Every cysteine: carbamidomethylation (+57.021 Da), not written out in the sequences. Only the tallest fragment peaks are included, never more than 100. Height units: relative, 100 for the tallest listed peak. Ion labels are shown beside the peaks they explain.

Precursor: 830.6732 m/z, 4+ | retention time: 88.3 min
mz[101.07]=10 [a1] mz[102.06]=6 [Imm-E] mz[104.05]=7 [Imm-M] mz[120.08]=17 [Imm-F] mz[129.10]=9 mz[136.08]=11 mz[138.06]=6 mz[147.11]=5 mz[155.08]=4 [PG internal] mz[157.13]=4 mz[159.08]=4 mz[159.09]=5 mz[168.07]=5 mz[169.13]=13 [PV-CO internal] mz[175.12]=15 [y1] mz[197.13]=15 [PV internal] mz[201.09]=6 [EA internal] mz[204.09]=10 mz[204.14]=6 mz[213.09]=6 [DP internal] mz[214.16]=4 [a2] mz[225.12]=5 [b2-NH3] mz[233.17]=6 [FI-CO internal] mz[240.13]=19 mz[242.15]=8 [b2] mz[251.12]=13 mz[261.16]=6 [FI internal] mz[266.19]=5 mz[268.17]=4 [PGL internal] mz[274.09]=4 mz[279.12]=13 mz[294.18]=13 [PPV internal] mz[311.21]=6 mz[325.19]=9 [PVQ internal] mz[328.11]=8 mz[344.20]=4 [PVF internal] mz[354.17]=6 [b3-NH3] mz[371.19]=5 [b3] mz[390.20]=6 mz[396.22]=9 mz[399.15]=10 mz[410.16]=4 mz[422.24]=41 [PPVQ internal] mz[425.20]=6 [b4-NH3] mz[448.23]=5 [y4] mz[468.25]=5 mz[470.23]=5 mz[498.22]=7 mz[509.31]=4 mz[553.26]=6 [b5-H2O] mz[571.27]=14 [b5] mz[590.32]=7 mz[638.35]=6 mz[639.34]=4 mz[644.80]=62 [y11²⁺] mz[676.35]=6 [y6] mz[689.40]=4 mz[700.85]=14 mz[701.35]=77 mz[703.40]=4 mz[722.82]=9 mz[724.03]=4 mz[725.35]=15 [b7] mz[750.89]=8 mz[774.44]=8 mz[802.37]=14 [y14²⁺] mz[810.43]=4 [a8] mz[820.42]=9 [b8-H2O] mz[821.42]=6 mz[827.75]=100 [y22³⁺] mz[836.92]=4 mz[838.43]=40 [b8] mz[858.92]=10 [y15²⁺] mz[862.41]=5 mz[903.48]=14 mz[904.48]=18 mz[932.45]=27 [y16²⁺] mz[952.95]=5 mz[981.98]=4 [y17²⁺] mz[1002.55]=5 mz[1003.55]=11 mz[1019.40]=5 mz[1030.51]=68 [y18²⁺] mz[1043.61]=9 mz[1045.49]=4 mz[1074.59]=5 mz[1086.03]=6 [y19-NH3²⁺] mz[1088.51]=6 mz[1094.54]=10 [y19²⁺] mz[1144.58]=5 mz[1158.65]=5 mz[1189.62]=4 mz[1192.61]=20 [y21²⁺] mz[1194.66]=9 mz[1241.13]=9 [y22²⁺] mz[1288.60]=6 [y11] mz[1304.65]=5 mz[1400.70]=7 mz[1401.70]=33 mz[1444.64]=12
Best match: QLEAEPGLPPVQPVFITVDPERDDVEAMAR picked at isotope +1 (very likely)
Calculated mass: 3317.6602 Da | Bonds covered: 16 of 29 | Protein match: Protein SCO2 homolog, mitochondrial (SCO2, O43819) | Organism: Homo sapiens

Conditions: Derived from Homo sapiens. Conditions of this sample: material: kidney tissue; method: LC-MS/MS, Q Exactive HF. Digestion was done with trypsin. Fragmentation type: HCD.